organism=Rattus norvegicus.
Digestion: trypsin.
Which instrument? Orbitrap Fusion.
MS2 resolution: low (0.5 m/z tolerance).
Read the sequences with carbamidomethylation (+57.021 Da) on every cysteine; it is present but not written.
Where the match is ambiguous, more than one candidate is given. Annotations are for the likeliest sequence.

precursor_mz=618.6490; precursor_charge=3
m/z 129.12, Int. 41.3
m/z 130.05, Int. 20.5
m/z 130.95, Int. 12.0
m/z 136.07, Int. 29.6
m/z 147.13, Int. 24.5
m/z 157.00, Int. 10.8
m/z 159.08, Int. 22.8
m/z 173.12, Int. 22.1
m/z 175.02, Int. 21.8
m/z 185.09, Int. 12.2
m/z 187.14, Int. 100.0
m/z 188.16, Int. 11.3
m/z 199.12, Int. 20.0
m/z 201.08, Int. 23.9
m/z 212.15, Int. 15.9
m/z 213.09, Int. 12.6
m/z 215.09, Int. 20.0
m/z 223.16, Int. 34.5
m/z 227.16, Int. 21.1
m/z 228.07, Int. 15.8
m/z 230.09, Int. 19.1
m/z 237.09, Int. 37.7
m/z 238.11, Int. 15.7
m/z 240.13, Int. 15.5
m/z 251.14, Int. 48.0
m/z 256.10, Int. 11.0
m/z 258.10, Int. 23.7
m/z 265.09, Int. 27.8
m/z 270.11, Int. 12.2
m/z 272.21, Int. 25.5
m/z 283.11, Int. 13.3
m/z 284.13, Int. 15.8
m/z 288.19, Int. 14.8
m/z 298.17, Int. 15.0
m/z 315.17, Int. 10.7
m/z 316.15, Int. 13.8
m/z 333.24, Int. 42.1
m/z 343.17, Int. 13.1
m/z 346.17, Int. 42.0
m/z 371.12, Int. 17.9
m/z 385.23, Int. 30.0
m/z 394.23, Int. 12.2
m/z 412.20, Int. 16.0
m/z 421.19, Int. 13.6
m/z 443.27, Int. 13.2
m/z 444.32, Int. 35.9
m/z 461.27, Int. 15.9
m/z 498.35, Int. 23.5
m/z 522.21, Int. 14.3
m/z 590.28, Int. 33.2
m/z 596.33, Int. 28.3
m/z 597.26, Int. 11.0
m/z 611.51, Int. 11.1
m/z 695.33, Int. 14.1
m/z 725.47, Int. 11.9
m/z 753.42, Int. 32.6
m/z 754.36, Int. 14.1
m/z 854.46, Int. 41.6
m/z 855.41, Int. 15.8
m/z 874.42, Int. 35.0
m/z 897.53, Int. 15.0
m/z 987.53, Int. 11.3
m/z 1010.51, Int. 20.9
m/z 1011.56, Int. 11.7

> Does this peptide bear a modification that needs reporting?
No, there is none to report.

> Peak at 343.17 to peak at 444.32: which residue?
The gap amounts to 101.15; the matching residue is threonine (T) at residue mass 101.05.

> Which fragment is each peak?
147.13 = y1 +K, 333.24 = y2 +W, 461.27 = y3 +Q, 590.28 = y4 +E, 753.42 = y5 +Y, 854.46 = y6 +T, 1010.51 = y8 +GV, 215.09 = b2 +TI, 343.17 = b3 +Q, 444.32 = b4 +T, 129.12 = y1-18, 443.27 = y3-18, 187.14 = a2, 315.17 = a3 or y2-18, 136.07 = imm(Y), 159.08 = imm(W), 754.36 = y5 isotope, 855.41 = y6 isotope, 1011.56 = y8 isotope

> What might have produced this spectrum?
TIQTAESLGVTYEQWK, 99%

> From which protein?
6-phosphofructo-2-kinase/fructose-2,6-bisphosphatase 2 (Pfkfb2, Q9JJH5), residues 310 to 325.

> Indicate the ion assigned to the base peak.
The ion observed at m/z 187.14 is a2. It represents the first 2 residues (TI), charge 1+, minus CO.

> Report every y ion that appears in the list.
y1, y2, y3, y4, y5, y6 and y8.